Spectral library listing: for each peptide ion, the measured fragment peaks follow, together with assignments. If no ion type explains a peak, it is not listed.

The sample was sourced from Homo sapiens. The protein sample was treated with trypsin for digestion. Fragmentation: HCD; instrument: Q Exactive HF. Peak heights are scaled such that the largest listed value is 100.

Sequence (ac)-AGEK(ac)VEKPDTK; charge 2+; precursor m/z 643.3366
(248.160, 100.00) y2
(300.118, 32.64) b3
(339.165, 26.89) GEK(ac)-H2O internal
(357.177, 53.12) GEK(ac) internal
(442.229, 13.60) y4-H2O
(452.209, 16.08) b4-H2O
(460.238, 98.14) y4
(470.223, 68.15) b4
(549.297, 13.92) y9-H2O^2+
(569.293, 33.29) b5
(586.810, 19.81) y10^2+
(588.336, 33.54) y5
(699.366, 17.31) y6-H2O
(717.377, 50.96) y6
(816.450, 75.20) y7
(986.547, 24.86) y8
(1038.507, 36.16) b9
Conf.: 0.99

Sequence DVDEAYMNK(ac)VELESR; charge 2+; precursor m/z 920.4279
(215.103, 46.02) b2
(245.077, 70.61) DE internal
(262.151, 81.88) y2
(316.113, 74.17) DEA internal
(330.130, 37.89) b3
(391.192, 52.64) y3
(459.172, 46.46) b4
(504.276, 54.15) y4
(633.318, 70.65) y5
(732.380, 39.62) y6
(1016.534, 71.44) y8
(1147.568, 100.00) y9
(1310.632, 97.07) y10
(1381.667, 55.42) y11
Conf.: 0.99

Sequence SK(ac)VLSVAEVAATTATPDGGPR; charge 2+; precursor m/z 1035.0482
(240.133, 27.51) b2-H2O
(258.145, 81.20) b2
(339.206, 19.82) b3-H2O
(357.213, 100.00) b3
(386.213, 62.70) y4
(598.292, 51.32) y6
(699.335, 28.69) y7
(871.435, 35.03) y9
(972.469, 32.96) y10
(1043.503, 62.84) y11
(1114.538, 79.39) y12
(1213.609, 40.70) y13
(1342.652, 37.33) y14
(1413.682, 69.04) y15
Conf.: 0.98